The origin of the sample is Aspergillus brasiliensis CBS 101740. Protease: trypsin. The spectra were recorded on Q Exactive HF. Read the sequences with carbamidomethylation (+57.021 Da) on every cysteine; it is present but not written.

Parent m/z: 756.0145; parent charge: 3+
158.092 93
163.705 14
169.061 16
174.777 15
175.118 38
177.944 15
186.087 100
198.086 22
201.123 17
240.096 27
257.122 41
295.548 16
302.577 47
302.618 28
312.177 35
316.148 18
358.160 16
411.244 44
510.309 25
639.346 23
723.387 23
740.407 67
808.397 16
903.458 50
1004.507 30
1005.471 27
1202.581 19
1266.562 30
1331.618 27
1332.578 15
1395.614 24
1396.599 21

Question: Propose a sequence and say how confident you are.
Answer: NAAGETVDLEDM(ox)TYTEVVHR
Match probability: 99%

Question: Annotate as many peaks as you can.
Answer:
158.09: a2
169.06: b2-NH3
175.12: y1
186.09: b2
201.12: TV internal
240.10: b3-NH3
257.12: b3
312.18: y2
316.15: TVD internal
358.16: DLE internal
411.24: y3
510.31: y4
639.35: y5
723.39: y6-NH3
740.41: y6
903.46: y7
1004.51: y8
1005.47: y17 2+
1202.58: y10-CH4SO
1266.56: y10
1331.62: y11-CH4SO
1395.61: y11

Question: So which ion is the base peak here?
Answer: Ion b2 is the peak at m/z 186.087: the first 2 residues (NA), charge 1+.

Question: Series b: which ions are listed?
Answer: b2 and b3.

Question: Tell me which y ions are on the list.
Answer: y1, y2, y3, y4, y5, y6, y7, y8, y10, y11 and y17.